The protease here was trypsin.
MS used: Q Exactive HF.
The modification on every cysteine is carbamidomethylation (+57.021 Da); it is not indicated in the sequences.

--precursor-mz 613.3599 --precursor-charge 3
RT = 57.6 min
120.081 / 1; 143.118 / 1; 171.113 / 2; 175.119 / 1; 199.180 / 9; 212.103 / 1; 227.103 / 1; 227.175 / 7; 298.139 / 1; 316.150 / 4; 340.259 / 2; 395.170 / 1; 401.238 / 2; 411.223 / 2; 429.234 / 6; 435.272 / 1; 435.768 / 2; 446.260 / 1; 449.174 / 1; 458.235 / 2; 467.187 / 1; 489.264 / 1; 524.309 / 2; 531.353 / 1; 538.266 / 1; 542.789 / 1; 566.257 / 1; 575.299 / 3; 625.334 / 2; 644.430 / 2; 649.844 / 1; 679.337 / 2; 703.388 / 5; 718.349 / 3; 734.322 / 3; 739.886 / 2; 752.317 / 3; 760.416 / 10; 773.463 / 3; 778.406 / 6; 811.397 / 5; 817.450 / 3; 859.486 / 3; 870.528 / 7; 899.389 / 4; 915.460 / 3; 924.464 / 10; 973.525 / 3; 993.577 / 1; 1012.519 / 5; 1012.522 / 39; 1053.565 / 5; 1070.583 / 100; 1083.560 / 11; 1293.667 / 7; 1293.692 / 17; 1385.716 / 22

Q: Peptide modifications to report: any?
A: No modifications to list.

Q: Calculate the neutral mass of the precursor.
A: 1837.058 Da, which is the difference m/z − 1.00728 multiplied by 3.

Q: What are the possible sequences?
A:
1. IILISDIPNVGKEGEIK (near certain)

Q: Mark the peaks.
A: 199.18 a2; 212.10 int(PN); 227.18 b2; 298.14 int(ISD-18); 316.15 int(ISD); 340.26 b3; 429.23 y4-17; 446.26 y4; 575.30 y5; 649.84 y12^2+; 703.39 y6; 760.42 y7; 859.49 y8; 973.53 y9; 1053.57 y10-17; 1070.58 y10; 1385.72 y13
Likely interfering peptide: AVVSGGAPLAPHVEDFLR (3+), giving 171.11 b2; 175.12 y1; 435.27 y3; 679.34 y5; 778.41 y6; 915.46 y7; 1012.52 y8; 1083.56 y9; 1293.69 y11